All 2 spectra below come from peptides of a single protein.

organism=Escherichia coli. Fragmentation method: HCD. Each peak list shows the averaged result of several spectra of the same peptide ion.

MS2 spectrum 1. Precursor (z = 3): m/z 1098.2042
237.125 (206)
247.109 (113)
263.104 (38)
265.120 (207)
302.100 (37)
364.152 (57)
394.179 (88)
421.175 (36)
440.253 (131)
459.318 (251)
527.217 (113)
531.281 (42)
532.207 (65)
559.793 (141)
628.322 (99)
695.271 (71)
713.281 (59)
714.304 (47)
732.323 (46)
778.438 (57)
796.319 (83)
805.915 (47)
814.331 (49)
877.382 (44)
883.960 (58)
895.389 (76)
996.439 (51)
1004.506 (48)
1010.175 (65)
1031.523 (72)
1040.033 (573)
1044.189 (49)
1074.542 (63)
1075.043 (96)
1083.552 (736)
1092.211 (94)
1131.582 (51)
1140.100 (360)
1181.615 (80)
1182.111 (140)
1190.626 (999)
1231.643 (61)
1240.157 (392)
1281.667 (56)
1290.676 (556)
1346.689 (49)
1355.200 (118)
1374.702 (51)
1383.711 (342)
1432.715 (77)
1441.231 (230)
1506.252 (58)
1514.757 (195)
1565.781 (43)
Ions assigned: 237.125: a2 | 247.109: b2-H2O | 263.104: internal-FD | 265.120: b2 | 302.100: internal-DGE | 364.152: internal-TFD | 394.179: b3-H2O | 421.175: internal-TFDG | 459.318: y3 | 527.217: b4 | 531.281: y9²⁺ | 559.793: y10²⁺ | 628.322: y11²⁺ | 695.271: b6-H2O | 713.281: b6 | 778.438: y6 | 796.319: b7-H2O | 805.915: y14²⁺ | 814.331: b7 | 883.960: y16²⁺ | 895.389: b8-H2O | 996.439: b9-H2O | 1010.175: y28³⁺ | 1031.523: y19-NH3²⁺ | 1040.033: y19²⁺ | 1074.542: y20-H2O²⁺ | 1075.043: y20-NH3²⁺ | 1083.552: y20²⁺ | 1092.211: p-H2O³⁺ | 1131.582: y21-NH3²⁺ | 1140.100: y21²⁺ | 1181.615: y22-H2O²⁺ | 1182.111: y22-NH3²⁺ | 1190.626: y22²⁺ | 1231.643: y23-NH3²⁺ | 1240.157: y23²⁺ | 1281.667: y24-H2O²⁺ | 1290.676: y24²⁺ | 1346.689: y25-NH3²⁺ | 1355.200: y25²⁺ | 1374.702: y26-H2O²⁺ | 1383.711: y26²⁺ | 1432.715: y27-NH3²⁺ | 1441.231: y27²⁺ | 1506.252: y28-NH3²⁺ | 1514.757: y28²⁺
ID: YTFDGETVTLSPSQGVNQLHGGPEGFDKRR - 99%

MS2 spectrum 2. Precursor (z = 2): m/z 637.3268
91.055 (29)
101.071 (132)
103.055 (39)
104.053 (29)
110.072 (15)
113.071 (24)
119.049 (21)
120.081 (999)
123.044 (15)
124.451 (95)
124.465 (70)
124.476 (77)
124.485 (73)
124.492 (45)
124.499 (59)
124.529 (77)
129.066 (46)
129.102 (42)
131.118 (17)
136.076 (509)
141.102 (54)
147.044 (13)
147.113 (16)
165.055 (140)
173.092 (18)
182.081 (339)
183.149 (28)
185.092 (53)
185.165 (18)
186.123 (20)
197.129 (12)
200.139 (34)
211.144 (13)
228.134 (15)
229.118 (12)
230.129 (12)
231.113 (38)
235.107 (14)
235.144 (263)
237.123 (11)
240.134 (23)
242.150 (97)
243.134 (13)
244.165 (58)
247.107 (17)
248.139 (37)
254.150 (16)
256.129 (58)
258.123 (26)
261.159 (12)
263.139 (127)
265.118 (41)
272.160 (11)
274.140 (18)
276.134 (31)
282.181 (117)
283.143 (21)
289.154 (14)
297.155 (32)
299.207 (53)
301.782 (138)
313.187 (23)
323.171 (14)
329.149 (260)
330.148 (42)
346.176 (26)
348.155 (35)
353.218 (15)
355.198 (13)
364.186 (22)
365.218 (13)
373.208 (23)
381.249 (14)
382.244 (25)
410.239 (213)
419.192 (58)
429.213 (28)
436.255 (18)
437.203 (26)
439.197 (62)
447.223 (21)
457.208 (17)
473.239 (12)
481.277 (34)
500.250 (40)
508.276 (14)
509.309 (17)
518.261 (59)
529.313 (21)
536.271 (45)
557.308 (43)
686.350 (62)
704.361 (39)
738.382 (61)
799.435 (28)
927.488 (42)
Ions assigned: 101.071: imm(Q) | 120.081: imm(F) | 136.076: imm(Y) | 173.092: internal-TA | 182.081: y1 | 235.144: a2 | 237.123: internal-YT-CO | 240.134: internal-APA | 242.150: internal-LQ | 247.107: internal-YT-H2O | 248.139: internal-QF-CO | 256.129: internal-TTA-H2O | 263.139: b2 | 265.118: internal-YT | 274.140: internal-TTA | 276.134: internal-QF | 282.181: internal-PAL | 313.187: internal-ALQ | 329.149: y2 | 330.148: y2 isotope | 346.176: b3-H2O | 353.218: internal-APAL | 364.186: b3 | 410.239: internal-PALQ | 437.203: internal-YTTA | 439.197: y3-H2O | 447.223: b4-H2O | 457.208: y3 | 508.276: a5 | 518.261: b5-H2O | 536.271: b5 | 557.308: internal-PALQF | 686.350: b7-H2O | 704.361: b7 | 738.382: y6 | 799.435: b8-H2O | 927.488: b9-H2O
ID: VYTTAPALQFY - 99%

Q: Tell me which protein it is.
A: Aldose 1-epimerase (galM, P0A9C3).

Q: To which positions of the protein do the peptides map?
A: YTFDGETVTLSPSQGVNQLHGGPEGFDKRR (85-114), VYTTAPALQFY (274-284).

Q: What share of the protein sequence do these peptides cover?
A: A total of 41 of 346 residues (12%).